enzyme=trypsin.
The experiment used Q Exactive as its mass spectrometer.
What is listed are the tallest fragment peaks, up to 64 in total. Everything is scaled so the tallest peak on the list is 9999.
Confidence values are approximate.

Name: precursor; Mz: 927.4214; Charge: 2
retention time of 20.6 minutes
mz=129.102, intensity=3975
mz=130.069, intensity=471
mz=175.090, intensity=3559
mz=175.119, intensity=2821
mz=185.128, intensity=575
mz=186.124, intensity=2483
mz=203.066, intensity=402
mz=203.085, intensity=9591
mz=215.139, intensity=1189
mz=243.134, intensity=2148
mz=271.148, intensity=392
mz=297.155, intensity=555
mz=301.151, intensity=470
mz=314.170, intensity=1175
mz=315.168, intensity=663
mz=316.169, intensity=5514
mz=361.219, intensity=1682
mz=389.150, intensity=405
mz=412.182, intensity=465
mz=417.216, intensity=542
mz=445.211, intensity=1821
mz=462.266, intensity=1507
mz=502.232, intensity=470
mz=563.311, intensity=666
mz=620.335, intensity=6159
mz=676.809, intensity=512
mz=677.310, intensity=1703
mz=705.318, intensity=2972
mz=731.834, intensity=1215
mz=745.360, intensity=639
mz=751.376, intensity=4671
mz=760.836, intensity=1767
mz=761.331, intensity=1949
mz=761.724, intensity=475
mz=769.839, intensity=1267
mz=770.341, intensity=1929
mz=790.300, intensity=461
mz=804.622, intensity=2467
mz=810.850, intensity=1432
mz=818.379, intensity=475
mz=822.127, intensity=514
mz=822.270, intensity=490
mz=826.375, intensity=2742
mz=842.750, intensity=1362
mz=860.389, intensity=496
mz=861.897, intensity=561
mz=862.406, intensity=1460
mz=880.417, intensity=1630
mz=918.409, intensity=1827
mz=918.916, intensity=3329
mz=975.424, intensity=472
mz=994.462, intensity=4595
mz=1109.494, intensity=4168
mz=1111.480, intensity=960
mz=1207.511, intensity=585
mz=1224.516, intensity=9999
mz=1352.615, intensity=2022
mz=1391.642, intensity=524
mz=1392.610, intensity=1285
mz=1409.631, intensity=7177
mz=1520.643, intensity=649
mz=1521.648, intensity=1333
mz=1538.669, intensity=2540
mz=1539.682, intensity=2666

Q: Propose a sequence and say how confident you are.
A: MALEGKDDNEMGTTSVR 0.99

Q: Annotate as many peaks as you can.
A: a2 (175.090), y1 (175.119), int AL (185.128), int GK (186.124), b2 (203.085), int LE-CO (215.139), int LE (243.134), int EGK-H2O (297.155), int GKD (301.151), int ALE (314.170), int EGK (315.168), b3 (316.169), y3 (361.219), a4 (417.216), b4 (445.211), y4 (462.266), b5 (502.232), y5 (563.311), y6 (620.335), y12^2+ (676.809), y13^2+ (705.318), b7 (745.360), y7 (751.376), y14-H2O^2+ (760.836), y14-NH3^2+ (761.331), y14^2+ (769.839), y14^2+ iso1 (770.341), y15^2+ (826.375), y16^2+ (861.897), y8-H2O (862.406), y8 (880.417), precursor-H2O^2+ (918.409), precursor-NH3^2+ (918.916), y9 (994.462), y10 (1109.494), y11 (1224.516), y12 (1352.615), y13-NH3 (1392.610), y13 (1409.631), y14-NH3 (1521.648), y14 (1538.669), y14 iso1 (1539.682)

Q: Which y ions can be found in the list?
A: y1, y3, y4, y5, y6, y7, y8, y9, y10, y11, y12, y13, y14, y15 and y16.